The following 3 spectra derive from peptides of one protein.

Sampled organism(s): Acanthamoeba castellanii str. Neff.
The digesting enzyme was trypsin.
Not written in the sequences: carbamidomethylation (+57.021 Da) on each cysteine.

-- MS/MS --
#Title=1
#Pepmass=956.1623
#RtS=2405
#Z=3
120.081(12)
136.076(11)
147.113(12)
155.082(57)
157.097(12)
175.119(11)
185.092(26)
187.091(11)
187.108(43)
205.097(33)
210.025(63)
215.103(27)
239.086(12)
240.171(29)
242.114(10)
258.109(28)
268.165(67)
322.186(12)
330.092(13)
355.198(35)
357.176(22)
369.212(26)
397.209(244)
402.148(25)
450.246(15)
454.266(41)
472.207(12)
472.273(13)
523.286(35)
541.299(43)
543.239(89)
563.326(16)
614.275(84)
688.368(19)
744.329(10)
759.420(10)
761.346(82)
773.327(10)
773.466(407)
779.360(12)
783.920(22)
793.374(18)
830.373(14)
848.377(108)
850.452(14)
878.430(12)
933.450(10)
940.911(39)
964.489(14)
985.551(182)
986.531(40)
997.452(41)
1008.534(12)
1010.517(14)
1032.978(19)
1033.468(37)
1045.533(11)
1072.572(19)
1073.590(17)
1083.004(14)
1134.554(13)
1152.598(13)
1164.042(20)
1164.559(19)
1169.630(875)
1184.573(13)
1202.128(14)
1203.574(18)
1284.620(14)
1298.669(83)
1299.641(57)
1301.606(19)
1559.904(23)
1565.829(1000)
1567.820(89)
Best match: DVEQAAFSPGSLVPGIEPSPDPLLQFR
Probability: 99%
Identified fragments:
1565.829: y14
1169.630: y10
773.466: y6
397.209: int(PGIE)
985.551: y8
848.377: b8
543.239: b5
614.275: b6
1298.669: y11
761.346: b7
268.165: int(PGI)
155.082: int(PG)
187.108: a2
454.266: int(PGSLV)
355.198: int(PGSL)
258.109: int(EQ)
215.103: b2
185.092: int(SP)
357.176: int(VEQ)
1072.572: y9
563.326: y4
450.246: y3
1284.620: b13-NH3
830.373: b8-H2O
1152.598: y10-NH3
322.186: y2
120.081: imm(F)
472.207: b4
157.097: int(SP-CO)
175.119: y1
242.114: int(SPG)

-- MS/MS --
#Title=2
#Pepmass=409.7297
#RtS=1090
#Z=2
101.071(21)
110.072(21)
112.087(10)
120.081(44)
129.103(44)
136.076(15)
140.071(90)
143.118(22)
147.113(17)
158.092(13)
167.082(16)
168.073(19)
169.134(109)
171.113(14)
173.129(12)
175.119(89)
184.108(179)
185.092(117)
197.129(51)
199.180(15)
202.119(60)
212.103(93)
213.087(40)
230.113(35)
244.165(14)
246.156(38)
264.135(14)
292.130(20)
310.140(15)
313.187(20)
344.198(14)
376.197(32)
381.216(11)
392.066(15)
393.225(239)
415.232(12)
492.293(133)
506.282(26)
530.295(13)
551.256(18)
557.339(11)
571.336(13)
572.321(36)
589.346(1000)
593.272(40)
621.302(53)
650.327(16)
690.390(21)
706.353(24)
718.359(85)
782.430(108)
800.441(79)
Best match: QTPVFAR
Probability: 99%
Identified fragments:
589.346: y5
393.225: y3
492.293: y4
169.134: int(PV-CO)
212.103: b2-H2O
175.119: y1
202.119: a2
197.129: int(PV)
120.081: imm(F)
213.087: b2-NH3
246.156: y2
572.321: y5-NH3
230.113: b2
376.197: y3-NH3
101.071: a1
690.390: y6
310.140: b3-NH3
344.198: int(PVF)
158.092: y1-NH3
415.232: int(PVFA)
112.087: imm(R-NH3)

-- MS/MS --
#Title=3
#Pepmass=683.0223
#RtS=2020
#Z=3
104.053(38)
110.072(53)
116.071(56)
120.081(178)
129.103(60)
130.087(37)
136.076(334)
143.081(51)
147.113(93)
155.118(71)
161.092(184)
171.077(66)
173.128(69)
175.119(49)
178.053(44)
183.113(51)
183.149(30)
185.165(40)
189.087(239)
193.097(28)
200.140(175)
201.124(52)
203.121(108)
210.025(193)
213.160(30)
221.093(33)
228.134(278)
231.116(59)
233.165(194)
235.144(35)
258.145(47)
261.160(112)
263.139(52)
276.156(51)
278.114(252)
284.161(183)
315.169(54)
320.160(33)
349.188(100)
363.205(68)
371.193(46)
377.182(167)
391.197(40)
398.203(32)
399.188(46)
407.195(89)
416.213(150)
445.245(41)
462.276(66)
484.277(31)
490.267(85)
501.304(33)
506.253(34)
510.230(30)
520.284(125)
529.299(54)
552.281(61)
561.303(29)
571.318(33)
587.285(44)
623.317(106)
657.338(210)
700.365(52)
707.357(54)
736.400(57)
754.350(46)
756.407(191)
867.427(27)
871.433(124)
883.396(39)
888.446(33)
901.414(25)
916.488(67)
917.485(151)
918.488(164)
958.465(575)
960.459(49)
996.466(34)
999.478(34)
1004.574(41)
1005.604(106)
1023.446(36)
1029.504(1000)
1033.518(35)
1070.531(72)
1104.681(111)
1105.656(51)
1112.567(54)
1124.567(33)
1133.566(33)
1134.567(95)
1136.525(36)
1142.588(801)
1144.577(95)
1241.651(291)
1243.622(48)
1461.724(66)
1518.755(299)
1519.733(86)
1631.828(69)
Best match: TSLNIGGYVLASDVHLMEK
Probability: 99%
Identified fragments:
1029.504: y9
1142.588: y10
958.465: y8
136.076: imm(Y)
1518.755: y14
1241.651: y11
228.134: int(LN)
278.114: int(GGY)
189.087: b2
657.338: y5
756.407: y6
161.092: a2
284.161: b3-H2O
200.140: int(LN-CO)
377.182: int(GGYV)
416.213: b4
520.284: y4
871.433: y7
147.113: y1
407.195: y3
173.128: int(SL-CO)
1631.828: y15
1461.724: y13
171.077: b2-H2O
129.103: y1-H2O
529.299: b5
110.072: imm(H)
201.124: int(SL)
263.139: int(YV)
276.156: y2
183.113: int(SL-H2O)
258.145: y2-H2O
399.188: b4-NH3
391.197: int(IGGY)
185.165: int(VL-CO)
104.053: imm(M)
130.087: y1-NH3
235.144: int(YV-CO)
506.253: y9-H2O++
501.304: a5
320.160: int(GYV)
888.446: b9-NH3
221.093: int(GY)
1124.567: y10-H2O
398.203: b4-H2O
213.160: int(VL)
193.097: int(GY-CO)

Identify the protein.
Catalase (ACA1_146430, L8GTK5).

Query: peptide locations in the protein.
TSLNIGGYVLASDVHLMEK (60-78), QTPVFAR (124-130), DVEQAAFSPGSLVPGIEPSPDPLLQFR (346-372).

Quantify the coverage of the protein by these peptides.
They cover 10% of the protein, 53 of its 537 residues.